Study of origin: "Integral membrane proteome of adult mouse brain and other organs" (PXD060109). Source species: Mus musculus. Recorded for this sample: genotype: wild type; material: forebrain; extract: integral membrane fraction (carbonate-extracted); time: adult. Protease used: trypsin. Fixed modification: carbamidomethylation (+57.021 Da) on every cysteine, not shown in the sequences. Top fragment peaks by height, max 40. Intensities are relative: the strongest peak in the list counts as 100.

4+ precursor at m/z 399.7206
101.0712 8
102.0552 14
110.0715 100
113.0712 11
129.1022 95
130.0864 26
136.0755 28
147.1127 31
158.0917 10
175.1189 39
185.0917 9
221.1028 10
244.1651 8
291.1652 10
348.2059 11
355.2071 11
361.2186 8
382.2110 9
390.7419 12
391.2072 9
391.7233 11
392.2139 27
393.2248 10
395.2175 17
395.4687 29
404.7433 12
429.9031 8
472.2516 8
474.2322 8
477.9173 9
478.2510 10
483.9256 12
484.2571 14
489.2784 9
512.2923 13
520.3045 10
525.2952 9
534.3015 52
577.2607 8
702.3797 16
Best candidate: RPRPTTVTTGHTGSK, probability 0.90
Modified residues: none
Theoretical neutral mass: 1594.8540 Da
Mass error: -0.4 ppm
Share of listed intensity explained: 59%
Backbone bonds with an ion: 6 of 14
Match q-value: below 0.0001
Protein: Calcium/calmodulin-dependent protein kinase type 1D (Camk1d, Q8BW96)
Protein positions: 371-385
Taxon: Mus musculus
Neutral mass: 1594.853 Da
Stretches of unproven order: R1-T6, T8-G10, G13-S14
Marked peaks:
  147.1127 y1
  291.1652 y3
  392.2139 y4
  355.2071 b6(2+)
  404.7433 b7(2+)
  534.3015 b10(2+)
  483.9256 b14(3+)
  129.1022 y1-H2O
  130.0864 y1-NH3
  525.2952 b10-H2O(2+)
  395.2175 parent-H2O(4+)
  395.4687 parent-NH3(4+)
  110.0715 imm. H
  484.2571 b14(3+) M+1